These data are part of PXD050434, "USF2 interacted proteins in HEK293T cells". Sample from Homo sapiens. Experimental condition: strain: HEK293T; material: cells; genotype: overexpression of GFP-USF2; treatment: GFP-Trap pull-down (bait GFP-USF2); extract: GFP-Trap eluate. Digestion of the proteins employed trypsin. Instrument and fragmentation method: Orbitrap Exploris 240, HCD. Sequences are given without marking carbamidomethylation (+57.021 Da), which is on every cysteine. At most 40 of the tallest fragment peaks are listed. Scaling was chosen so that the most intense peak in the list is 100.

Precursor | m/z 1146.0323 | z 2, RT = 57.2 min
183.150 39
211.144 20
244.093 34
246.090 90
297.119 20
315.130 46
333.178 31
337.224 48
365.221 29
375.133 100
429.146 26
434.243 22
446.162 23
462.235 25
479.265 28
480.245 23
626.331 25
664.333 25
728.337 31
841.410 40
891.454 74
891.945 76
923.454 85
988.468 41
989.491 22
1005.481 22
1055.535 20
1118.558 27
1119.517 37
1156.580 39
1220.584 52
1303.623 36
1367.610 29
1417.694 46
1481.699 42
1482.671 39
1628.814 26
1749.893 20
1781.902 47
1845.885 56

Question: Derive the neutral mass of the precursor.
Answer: (m/z − 1.00728) × 2 = 2290.050 Da.

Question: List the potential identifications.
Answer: MNEAPGPINFTMFLTM(+15.99)FGEK (confidence 99%)

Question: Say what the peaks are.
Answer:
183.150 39 int. PI-28
211.144 20 int. PI
244.093 34 int. NE
246.090 90 b2
297.119 20 int. NEA-18
315.130 46 int. NEA
333.178 31 y3
337.224 48 ?
365.221 29 ?
375.133 100 b3
429.146 26 b4-17
434.243 22 ?
446.162 23 b4
462.235 25 y4-18
479.265 28 ?
480.245 23 y4
626.331 25 int. PGPINF
664.333 25 y6-64
728.337 31 y6
841.410 40 y7
891.454 74 y16-64(2+)
891.945 76 ?
923.454 85 y16(2+)
988.468 41 y8
989.491 22 ?
1005.481 22 ?
1055.535 20 ?
1118.558 27 ?
1119.517 37 y9
1156.580 39 ?
1220.584 52 y10
1303.623 36 ?
1367.610 29 y11
1417.694 46 ?
1481.699 42 y12
1482.671 39 ?
1628.814 26 ?
1749.893 20 ?
1781.902 47 ?
1845.885 56 y16

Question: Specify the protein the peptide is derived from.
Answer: Myosin regulatory light chain 12A (MYL12A, P19105), residues 73 to 92 (not unique: other genes encoding it, 1).

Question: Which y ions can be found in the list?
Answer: y3, y4, y6, y7, y8, y9, y10, y11, y12 and y16.

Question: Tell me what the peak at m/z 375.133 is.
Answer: m/z 375.133 is due to b3, that is, the first 3 residues (MNE), charge 1+.